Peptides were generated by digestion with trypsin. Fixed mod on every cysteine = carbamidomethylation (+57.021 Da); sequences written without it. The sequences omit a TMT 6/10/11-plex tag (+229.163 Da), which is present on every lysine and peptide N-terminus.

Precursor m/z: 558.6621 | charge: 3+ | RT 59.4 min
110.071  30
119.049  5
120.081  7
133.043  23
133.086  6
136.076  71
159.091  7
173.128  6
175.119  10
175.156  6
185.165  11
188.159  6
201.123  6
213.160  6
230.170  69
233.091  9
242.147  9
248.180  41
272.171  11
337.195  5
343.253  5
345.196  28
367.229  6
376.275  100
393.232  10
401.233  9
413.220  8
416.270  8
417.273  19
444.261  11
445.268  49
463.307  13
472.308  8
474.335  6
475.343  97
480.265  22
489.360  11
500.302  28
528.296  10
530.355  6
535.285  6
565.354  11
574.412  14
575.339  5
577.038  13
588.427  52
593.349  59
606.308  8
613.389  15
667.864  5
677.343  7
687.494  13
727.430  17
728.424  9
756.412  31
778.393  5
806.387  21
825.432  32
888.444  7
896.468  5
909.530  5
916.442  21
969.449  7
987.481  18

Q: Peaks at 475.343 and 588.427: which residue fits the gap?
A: The two peaks differ by 113.084; this matches leucine or isoleucine (L/I), residue mass 113.084.

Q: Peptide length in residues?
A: A total of 10 residues.

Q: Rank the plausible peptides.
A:
1) YSLYCAVIVK - 0.99

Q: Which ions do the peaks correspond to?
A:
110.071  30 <unassigned>
119.049  5 <unassigned>
120.081  7 <unassigned>
133.043  23 <immonium C(cam)>
133.086  6 <unassigned>
136.076  71 <immonium Y>
159.091  7 <unassigned>
173.128  6 <int(SL-CO)>
175.119  10 <unassigned>
175.156  6 <unassigned>
185.165  11 <int(VI-CO)>
188.159  6 <unassigned>
201.123  6 <int(SL)>
213.160  6 <int(VI)>
230.170  69 <intact tag>
233.091  9 <unassigned>
242.147  9 <unassigned>
248.180  41 <unassigned>
272.171  11 <unassigned>
337.195  5 <unassigned>
343.253  5 <unassigned>
345.196  28 <unassigned>
367.229  6 <unassigned>
376.275  100 <y(1)>
393.232  10 <b(1)>
401.233  9 <unassigned>
413.220  8 <unassigned>
416.270  8 <unassigned>
417.273  19 <unassigned>
444.261  11 <unassigned>
445.268  49 <unassigned>
463.307  13 <unassigned>
472.308  8 <unassigned>
474.335  6 <unassigned>
475.343  97 <y(2)>
480.265  22 <b(2)>
489.360  11 <unassigned>
500.302  28 <unassigned>
528.296  10 <unassigned>
530.355  6 <unassigned>
535.285  6 <unassigned>
565.354  11 <a(3)>
574.412  14 <unassigned>
575.339  5 <b(3)-H2O>
577.038  13 <unassigned>
588.427  52 <y(3)>
593.349  59 <b(3)>
606.308  8 <unassigned>
613.389  15 <unassigned>
667.864  5 <unassigned>
677.343  7 <unassigned>
687.494  13 <y(4)>
727.430  17 <unassigned>
728.424  9 <unassigned>
756.412  31 <b(4)>
778.393  5 <unassigned>
806.387  21 <unassigned>
825.432  32 <unassigned>
888.444  7 <a(5)>
896.468  5 <unassigned>
909.530  5 <unassigned>
916.442  21 <b(5)>
969.449  7 <unassigned>
987.481  18 <b(6)>

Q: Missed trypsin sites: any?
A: None present.

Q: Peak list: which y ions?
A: y1, y2, y3 and y4.

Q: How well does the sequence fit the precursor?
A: Theoretical m/z = 558.6615, thus error = +1.0 ppm.

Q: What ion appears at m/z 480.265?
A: The ion b(2) gives the peak at m/z 480.265; it corresponds to the first 2 residues (YS), charge 1+.